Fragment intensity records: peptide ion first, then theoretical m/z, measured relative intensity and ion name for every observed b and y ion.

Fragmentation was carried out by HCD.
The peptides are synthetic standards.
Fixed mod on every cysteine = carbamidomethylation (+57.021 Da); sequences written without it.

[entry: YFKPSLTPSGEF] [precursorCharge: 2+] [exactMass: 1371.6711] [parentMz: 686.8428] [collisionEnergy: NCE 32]
"M/Z","intensity","ion"
"166.086","84","y1"
"295.129","4","y2"
"311.139","17","b2"
"352.150","5","y3"
"419.229","3","b7^2"
"439.182","5","y4"
"439.234","5","b3"
"467.755","2","b8^2"
"536.235","100","y5"
"604.303","2","b11^2"
"605.311","4","y11^2"
"623.319","6","b5"
"637.283","19","y6"
"736.403","21","b6"
"837.451","64","b7"
"934.452","19","y9"
"1021.535","7","b9"
"1062.547","30","y10"
"1078.557","13","b10"
"1207.599","13","b11"
"1209.615","5","y11"
//

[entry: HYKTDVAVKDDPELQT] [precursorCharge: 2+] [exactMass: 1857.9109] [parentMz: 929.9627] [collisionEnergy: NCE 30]
"M/Z","intensity","ion"
"248.124","8","y2"
"301.130","100","b2"
"361.208","7","y3"
"429.224","15","b3"
"587.304","51","y5"
"636.815","8","b11^2"
"645.299","24","b5"
"744.367","22","b6"
"749.862","28","b13^2"
"779.902","6","y14^2"
"806.404","47","b14^2"
"815.405","27","b7"
"861.433","13","y15^2"
"870.434","72","b15^2"
"914.473","40","b8"
"945.452","21","y8"
"1044.521","8","y9"
"1115.558","14","y10"
"1157.595","6","b10"
"1214.626","6","y11"
"1272.622","43","b11"
"1430.701","15","y13"
"1558.796","22","y14"
"1611.801","6","b14"
//

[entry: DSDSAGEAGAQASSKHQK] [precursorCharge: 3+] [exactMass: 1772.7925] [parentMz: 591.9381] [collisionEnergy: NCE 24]
"M/Z","intensity","ion"
"203.066","15","b2"
"318.093","8","b3"
"405.125","9","b4"
"476.162","9","b5"
"521.275","7","y10^2"
"533.184","1","b6"
"556.794","14","y11^2"
"621.315","8","y12^2"
"649.826","100","y13^2"
"662.226","2","b7"
"685.345","47","y14^2"
"728.861","47","y15^2"
"733.263","1","b8"
"786.374","58","y16^2"
"829.890","1","y17^2"
//

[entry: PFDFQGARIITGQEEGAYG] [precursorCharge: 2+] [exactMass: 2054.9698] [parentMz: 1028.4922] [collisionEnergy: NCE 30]
"M/Z","intensity","ion"
"239.103","65","y2"
"245.128","36","b2"
"360.155","100","b3"
"367.161","9","y4"
"496.204","8","y5"
"507.224","28","b4"
"623.833","7","b11^2"
"635.282","23","b5"
"716.373","12","b13^2"
"780.894","32","b14^2"
"845.415","28","b15^2"
"873.926","36","b16^2"
"909.444","14","b17^2"
"919.442","27","b8"
"1032.526","23","b9"
"1145.610","69","b10"
"1246.658","34","b11"
"1303.679","14","b12"
"1421.702","20","y14"
"1431.738","23","b13"
"1560.781","12","b14"
"1689.823","9","b15"
//

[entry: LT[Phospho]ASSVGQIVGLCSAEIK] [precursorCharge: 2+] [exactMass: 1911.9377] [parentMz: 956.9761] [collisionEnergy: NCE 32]
"M/Z","intensity","ion"
"147.113","11","y1"
"260.197","13","y2"
"389.239","6","y3"
"547.309","18","y5"
"707.339","30","y6"
"820.423","9","y7"
"877.445","89","y8"
"976.513","78","y9"
"1089.597","38","y10"
"1217.656","20","y11"
"1274.677","100","y12"
"1373.746","23","y13"
"1460.778","14","y14"
"1547.810","8","y15"
//